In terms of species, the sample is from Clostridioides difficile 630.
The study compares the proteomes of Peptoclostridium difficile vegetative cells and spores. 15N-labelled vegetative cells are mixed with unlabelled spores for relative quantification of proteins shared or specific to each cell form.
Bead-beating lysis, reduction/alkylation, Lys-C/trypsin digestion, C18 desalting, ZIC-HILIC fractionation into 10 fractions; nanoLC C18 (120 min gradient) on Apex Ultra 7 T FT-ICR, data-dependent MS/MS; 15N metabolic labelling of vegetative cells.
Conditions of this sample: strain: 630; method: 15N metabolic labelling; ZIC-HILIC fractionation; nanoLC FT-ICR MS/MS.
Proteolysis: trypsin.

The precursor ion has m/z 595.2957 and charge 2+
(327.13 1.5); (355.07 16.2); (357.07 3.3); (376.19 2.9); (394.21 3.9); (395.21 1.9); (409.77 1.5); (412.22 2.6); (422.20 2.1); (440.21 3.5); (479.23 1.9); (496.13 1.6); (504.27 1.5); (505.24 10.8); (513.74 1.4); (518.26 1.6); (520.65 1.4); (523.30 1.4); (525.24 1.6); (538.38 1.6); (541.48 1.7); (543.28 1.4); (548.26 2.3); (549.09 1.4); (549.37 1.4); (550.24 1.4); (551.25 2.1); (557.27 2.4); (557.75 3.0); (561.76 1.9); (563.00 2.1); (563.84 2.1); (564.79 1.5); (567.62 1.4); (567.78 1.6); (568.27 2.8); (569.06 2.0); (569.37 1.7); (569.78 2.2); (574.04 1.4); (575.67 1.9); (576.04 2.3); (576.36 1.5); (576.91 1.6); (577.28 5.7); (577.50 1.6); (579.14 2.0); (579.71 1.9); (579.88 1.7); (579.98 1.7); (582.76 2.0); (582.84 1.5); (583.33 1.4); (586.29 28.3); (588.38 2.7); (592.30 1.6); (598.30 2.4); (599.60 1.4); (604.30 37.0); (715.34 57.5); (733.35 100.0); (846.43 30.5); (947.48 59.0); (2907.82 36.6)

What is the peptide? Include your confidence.
QNTIEVENSR [0.99]

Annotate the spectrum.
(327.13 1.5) [b3-NH3]; (355.07 16.2) [unknown]; (357.07 3.3) [unknown]; (376.19 2.9) [y3]; (394.21 3.9) [unknown]; (395.21 1.9) [unknown]; (409.77 1.5) [unknown]; (412.22 2.6) [unknown]; (422.20 2.1) [unknown]; (440.21 3.5) [b4-NH3]; (479.23 1.9) [unknown]; (496.13 1.6) [unknown]; (504.27 1.5) [unknown]; (505.24 10.8) [y4]; (513.74 1.4) [unknown]; (518.26 1.6) [unknown]; (520.65 1.4) [unknown]; (523.30 1.4) [unknown]; (525.24 1.6) [unknown]; (538.38 1.6) [unknown]; (541.48 1.7) [unknown]; (543.28 1.4) [unknown]; (548.26 2.3) [unknown]; (549.09 1.4) [unknown]; (549.37 1.4) [unknown]; (550.24 1.4) [unknown]; (551.25 2.1) [unknown]; (557.27 2.4) [unknown]; (557.75 3.0) [unknown]; (561.76 1.9) [unknown]; (563.00 2.1) [unknown]; (563.84 2.1) [unknown]; (564.79 1.5) [unknown]; (567.62 1.4) [unknown]; (567.78 1.6) [unknown]; (568.27 2.8) [b5-H2O]; (569.06 2.0) [unknown]; (569.37 1.7) [unknown]; (569.78 2.2) [unknown]; (574.04 1.4) [unknown]; (575.67 1.9) [unknown]; (576.04 2.3) [unknown]; (576.36 1.5) [unknown]; (576.91 1.6) [unknown]; (577.28 5.7) [unknown]; (577.50 1.6) [unknown]; (579.14 2.0) [unknown]; (579.71 1.9) [unknown]; (579.88 1.7) [unknown]; (579.98 1.7) [unknown]; (582.76 2.0) [unknown]; (582.84 1.5) [unknown]; (583.33 1.4) [unknown]; (586.29 28.3) [b5]; (588.38 2.7) [unknown]; (592.30 1.6) [unknown]; (598.30 2.4) [unknown]; (599.60 1.4) [unknown]; (604.30 37.0) [y5]; (715.34 57.5) [y6-H2O]; (733.35 100.0) [y6]; (846.43 30.5) [y7]; (947.48 59.0) [y8]; (2907.82 36.6) [unknown]

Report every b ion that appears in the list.
b5.